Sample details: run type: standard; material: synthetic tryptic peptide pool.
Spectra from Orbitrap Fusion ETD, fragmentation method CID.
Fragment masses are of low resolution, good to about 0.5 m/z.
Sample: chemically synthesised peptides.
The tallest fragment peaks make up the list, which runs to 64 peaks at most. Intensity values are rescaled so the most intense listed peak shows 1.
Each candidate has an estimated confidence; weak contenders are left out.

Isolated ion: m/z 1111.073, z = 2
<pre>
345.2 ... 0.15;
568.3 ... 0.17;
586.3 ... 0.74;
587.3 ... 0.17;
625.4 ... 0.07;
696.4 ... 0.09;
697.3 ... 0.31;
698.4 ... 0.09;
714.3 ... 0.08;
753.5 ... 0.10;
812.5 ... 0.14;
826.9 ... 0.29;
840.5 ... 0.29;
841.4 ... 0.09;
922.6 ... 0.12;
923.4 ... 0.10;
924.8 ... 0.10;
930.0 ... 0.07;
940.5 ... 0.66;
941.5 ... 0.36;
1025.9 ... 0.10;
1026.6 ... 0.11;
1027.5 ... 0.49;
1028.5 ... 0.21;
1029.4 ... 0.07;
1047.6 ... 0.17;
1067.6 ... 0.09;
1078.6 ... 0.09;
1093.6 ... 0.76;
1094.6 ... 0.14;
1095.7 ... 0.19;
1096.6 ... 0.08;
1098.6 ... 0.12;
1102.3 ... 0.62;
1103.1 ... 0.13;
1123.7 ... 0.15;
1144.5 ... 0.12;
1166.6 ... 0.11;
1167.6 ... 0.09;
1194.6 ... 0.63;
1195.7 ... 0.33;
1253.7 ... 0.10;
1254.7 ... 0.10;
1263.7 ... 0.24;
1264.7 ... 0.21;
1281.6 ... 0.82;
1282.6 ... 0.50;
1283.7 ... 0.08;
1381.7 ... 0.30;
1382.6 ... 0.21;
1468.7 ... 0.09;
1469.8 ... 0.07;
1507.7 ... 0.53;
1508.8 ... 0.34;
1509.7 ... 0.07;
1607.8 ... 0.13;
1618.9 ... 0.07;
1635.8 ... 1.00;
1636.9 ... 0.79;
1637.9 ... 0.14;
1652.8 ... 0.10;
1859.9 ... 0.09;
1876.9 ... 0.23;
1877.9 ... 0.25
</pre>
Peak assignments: y3 = 345.2, y6 = 586.3, y7 = 714.3, y9 = 940.5, y10 = 1027.5, y11 = 1098.6, y13 = 1381.7, y14 = 1468.7, y19 2+ = 1025.9, b6 = 625.4, b7 = 753.5, b8 = 840.5, b10 = 1123.7, b11 = 1194.6, b12 = 1281.6, b14 = 1507.7, b15 = 1635.8, b18 = 1876.9, y6-H2O = 568.3, y7-H2O = 696.4, y7-NH3 = 697.3, b12-H2O = 1263.7, b15-NH3 = 1618.9, b18-NH3 = 1859.9, b18-H2O 2+ = 930.0, a8 = 812.5, a11 = 1166.6, a12 = 1253.7, a15 = 1607.8, parent-H2O 2+ = 1102.3, parent-NH3 2+ = 1103.1, y6 13C = 587.3, y7-NH3 13C = 698.4, b8 13C = 841.4, y9 13C = 941.5, y10 13C = 1028.5, b11 13C = 1195.7, b12 13C = 1282.6, y13 13C = 1382.6, y14 13C = 1469.8, b14 13C = 1508.8, b15 13C = 1636.9, b18 13C = 1877.9
Potential peptides:
- GLGLQRQSPWASPEQPGSPTK (secure, 99%)
Mods: none | Theoretical neutral mass: 2220.1287 Da | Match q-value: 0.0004 | Observed mass: 2220.131 Da | Residues the ladder does not order: G1-L2, G3-R6, P9-W10, P13-E14, P16-S18, P19-K21